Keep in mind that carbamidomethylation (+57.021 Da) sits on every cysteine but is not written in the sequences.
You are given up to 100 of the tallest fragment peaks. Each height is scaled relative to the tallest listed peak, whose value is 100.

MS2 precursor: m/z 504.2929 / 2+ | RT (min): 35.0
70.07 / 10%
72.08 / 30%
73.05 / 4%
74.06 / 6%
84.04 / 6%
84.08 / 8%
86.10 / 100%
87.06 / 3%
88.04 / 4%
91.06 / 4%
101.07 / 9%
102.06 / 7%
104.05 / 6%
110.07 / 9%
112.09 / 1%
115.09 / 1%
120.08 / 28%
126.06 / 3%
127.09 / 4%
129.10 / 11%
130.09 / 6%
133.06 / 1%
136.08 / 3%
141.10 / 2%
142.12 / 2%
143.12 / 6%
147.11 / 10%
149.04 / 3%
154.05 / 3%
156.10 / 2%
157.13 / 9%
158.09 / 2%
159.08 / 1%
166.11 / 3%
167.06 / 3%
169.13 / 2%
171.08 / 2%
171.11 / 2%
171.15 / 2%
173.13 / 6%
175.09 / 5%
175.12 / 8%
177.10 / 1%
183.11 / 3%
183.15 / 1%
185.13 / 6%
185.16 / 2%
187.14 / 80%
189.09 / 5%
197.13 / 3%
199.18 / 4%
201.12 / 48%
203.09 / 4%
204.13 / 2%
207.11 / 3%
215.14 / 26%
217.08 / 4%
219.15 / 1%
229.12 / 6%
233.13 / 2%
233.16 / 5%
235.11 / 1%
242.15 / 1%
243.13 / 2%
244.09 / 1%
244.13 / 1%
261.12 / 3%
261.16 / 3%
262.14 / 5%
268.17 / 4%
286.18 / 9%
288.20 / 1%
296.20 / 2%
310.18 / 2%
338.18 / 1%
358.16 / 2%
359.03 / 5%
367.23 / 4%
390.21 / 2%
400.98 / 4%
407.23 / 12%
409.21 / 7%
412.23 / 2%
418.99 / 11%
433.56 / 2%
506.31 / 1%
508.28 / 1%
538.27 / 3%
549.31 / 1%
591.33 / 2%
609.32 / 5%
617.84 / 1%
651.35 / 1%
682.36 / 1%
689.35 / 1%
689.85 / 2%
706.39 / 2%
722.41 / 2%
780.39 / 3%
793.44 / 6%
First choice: TLAITVFDK
Conf.: firm
Alternative assignments: n/a
Calculated mass: 1006.5699 Da | Mass error: +1.3 ppm | Intensity explained: 64% | Cleavages seen: 7 of 8 | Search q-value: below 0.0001 | Protein match: Ribosome-recycling factor (frr, B6EK54) | Protein positions: 64-72 | Protein's organism: Aliivibrio salmonicida | Neutral mass: 1006.571 Da
What each peak is:
* 147.11 = y1
* 262.14 = y2
* 409.21 = y3
* 508.28 = y4
* 609.32 = y5
* 722.41 = y6
* 793.44 = y7
* 215.14 = b2
* 286.18 = b3
* 129.10 = y1-H2O
* 130.09 = y1-NH3
* 244.13 = y2-H2O
* 197.13 = b2-H2O
* 268.17 = b3-H2O
* 74.06 = a1
* 187.14 = a2
* 157.13 = LA-CO internal
* 173.13 = TV-CO internal
* 183.11 = TV-H2O internal
* 185.13 = LA internal
* 201.12 = TV internal
* 72.08 = imm(V)
* 84.08 = imm(K-NH3)
* 86.10 = imm(L/I)
* 88.04 = imm(D)
* 120.08 = imm(F)

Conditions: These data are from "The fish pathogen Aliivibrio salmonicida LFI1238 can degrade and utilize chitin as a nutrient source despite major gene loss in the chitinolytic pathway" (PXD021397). The sample was obtained from Aliivibrio salmonicida LFI1238. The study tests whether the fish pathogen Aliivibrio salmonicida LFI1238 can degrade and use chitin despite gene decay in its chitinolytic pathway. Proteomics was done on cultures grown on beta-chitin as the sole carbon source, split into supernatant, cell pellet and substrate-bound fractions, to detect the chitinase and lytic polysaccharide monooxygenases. The sample: strain: LFI1238; medium: minimal medium with 1% beta-chitin as sole carbon source; time: mid-exponential phase. Protein digestion was performed with trypsin. The fragmentation method was HCD, and the measurements were made on Q Exactive.